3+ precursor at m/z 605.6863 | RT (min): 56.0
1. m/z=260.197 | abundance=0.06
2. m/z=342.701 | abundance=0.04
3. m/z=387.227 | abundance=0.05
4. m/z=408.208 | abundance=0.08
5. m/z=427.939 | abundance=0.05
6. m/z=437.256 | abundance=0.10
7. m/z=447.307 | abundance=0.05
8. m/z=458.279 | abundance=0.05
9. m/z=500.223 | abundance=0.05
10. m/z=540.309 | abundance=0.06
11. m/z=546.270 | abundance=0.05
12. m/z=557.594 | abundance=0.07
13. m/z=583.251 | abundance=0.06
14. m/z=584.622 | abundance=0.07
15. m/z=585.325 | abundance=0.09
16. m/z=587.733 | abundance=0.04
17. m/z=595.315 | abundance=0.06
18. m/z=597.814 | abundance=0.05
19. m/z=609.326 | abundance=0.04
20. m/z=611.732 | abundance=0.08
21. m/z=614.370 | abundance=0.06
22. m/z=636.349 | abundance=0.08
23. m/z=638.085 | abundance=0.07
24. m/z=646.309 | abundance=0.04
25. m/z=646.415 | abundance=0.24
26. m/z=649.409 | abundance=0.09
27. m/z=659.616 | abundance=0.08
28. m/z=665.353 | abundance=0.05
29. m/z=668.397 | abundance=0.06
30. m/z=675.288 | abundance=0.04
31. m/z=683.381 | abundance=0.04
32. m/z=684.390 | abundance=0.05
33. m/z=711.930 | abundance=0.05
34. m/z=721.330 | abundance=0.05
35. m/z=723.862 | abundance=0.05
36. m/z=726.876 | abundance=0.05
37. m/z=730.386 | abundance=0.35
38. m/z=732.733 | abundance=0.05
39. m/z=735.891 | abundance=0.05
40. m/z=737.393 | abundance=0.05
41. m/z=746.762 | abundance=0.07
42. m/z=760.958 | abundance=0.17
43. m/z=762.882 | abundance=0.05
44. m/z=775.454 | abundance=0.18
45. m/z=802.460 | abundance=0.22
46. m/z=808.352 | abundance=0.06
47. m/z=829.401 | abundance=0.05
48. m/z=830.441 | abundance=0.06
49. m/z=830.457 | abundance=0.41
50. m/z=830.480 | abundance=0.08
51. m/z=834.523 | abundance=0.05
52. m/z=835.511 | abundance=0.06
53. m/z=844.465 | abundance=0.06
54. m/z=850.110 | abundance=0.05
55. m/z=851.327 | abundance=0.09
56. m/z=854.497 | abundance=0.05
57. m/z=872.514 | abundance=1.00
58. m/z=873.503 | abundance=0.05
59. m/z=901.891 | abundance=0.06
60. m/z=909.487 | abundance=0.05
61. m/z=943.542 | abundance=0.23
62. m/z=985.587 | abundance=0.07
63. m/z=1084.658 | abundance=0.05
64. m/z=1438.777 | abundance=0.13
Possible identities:
1. FFVSHLVLPQ(+0.98)TVSVLK (prob. 0.90)
Modified residues: deamidation on Q10
Precursor mass error: +1.6 ppm
Intensity explained: 48%
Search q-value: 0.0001
Source protein: glycine dehydrogenase (aminomethyl-transferring) (gcvP, A0A3M7TGG4)
Protein positions: 169-184
Organism: Chryseobacterium nematophagum
Observed mass: 1814.037 Da
Identified fragments:
mz,ion
872.514,y8
830.457,b7
646.415,y6
943.542,b8
802.460,a7
775.454,y7
760.958,y14++
1438.777,b13-H2O
585.325,b10++
985.587,y9
260.197,y2
1084.658,y10
387.227,int TVSV
854.497,y8-H2O

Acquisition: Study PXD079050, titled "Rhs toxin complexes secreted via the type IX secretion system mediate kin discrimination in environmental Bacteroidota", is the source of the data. Taxon: Chryseobacterium nematophagum. Experimental condition: material: culture supernatant (secreted proteins); time: overnight culture; extract: TCA precipitation. Enzyme: trypsin. What were the spectra measured on? timsTOF HT.